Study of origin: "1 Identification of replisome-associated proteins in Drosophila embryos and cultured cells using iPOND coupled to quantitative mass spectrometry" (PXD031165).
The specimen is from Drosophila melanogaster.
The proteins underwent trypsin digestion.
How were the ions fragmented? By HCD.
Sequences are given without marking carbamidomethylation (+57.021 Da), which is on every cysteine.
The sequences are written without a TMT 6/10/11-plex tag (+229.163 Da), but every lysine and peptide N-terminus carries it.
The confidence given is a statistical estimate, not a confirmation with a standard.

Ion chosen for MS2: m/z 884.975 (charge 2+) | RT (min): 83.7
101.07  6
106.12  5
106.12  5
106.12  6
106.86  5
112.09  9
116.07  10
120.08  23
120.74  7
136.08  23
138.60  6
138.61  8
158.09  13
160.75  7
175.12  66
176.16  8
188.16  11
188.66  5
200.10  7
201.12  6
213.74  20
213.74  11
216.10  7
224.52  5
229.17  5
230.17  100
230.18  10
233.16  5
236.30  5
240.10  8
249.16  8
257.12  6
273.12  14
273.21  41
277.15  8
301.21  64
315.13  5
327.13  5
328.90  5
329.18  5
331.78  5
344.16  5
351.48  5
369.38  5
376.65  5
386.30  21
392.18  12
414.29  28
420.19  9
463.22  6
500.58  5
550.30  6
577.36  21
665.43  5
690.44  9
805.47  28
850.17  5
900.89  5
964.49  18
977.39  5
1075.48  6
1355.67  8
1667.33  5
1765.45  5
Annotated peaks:
101.07 Q immonium
112.09 R-NH3 immonium
120.08 F immonium
136.08 Y immonium
158.09 y1-NH3+
175.12 y1+
200.10 AQ internal
201.12 SL internal
216.10 QS internal
230.17 tag ion
249.16 IY-CO internal
257.12 QQ internal
273.12 y2-NH3+
273.21 a1+
277.15 IY internal
301.21 b1+
315.13 DAQ internal
329.18 QSL internal
344.16 QQS internal
386.30 a2+
392.18 YLD internal
414.29 b2+
420.19 y3-NH3+
463.22 YLDA internal
550.30 y4+
577.36 b3+
690.44 b4+
805.47 b5+
964.49 y8+
1355.67 y11+
Best candidate: AIYLDAQQSLFDR
Match confidence: 99%
Competing matches: n/a
Mods: only the fixed ones; Molecular formula: C77[13C]4H126N19[15N]O24; Calculated mass: 1767.9358 Da; Share of listed intensity explained: 72%; Bond coverage: 7 of 12; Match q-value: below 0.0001; Protein: Deoxyhypusine hydroxylase (nero, Q9V9U4); Precursor neutral mass: 1767.935 Da; Order not fixed by the main ion series: A6-S9, L10-D12